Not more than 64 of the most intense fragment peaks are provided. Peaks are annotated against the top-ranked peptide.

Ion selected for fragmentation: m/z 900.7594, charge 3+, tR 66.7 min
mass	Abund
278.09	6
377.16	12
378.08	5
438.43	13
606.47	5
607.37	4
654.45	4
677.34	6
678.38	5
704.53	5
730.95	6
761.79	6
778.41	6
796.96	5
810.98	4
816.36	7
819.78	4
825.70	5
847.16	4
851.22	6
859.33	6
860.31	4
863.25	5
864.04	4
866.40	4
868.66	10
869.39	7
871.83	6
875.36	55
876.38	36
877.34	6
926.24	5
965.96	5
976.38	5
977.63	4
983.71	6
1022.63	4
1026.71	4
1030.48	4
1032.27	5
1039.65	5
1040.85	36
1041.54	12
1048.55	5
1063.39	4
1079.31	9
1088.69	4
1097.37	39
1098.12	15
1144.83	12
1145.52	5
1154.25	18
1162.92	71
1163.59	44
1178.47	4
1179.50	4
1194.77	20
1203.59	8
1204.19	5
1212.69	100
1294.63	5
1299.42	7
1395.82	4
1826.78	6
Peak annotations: 278.09 -> b2; 377.16 -> b3; 438.43 -> y8²⁺; 677.34 -> y6; 704.53 -> y13²⁺; 761.79 -> b13²⁺; 778.41 -> y7; 825.70 -> y15²⁺; 851.22 -> b7; 868.66 -> y16²⁺; 875.36 -> y8; 876.38 -> y8 M+1; 976.38 -> y9; 1040.85 -> y19²⁺; 1063.39 -> y10; 1097.37 -> y20²⁺; 1162.92 -> y21²⁺; 1163.59 -> b10-NH3; 1178.47 -> y11; 1179.50 -> y11 M+1
Assignment: NYVMIDDISELTKDSTPTASESQR
P(correct): 99%
Modifications: none
Chemical formula: C112H182N30O45S
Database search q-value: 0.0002
Taxon: Mus musculus
Measured neutral mass: 2699.256 Da
Residues whose order the peaks leave open: N1-Y2, E10-L11, T12-K13, A19-R24

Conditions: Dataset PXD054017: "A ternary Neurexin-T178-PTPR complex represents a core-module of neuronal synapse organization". Species listed for the study: Mus musculus and Rattus norvegicus. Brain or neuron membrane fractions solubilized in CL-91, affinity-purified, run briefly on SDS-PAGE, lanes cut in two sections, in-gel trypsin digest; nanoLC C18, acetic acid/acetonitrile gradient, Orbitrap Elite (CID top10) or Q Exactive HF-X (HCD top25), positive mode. Experimental condition: material: brain membrane fraction; treatment: affinity purification with anti-NRX1A; method: Orbitrap Elite, CID top10. The proteins were cleaved with trypsin. Fragmentation by CID. MS2 resolution: low (0.5 m/z tolerance).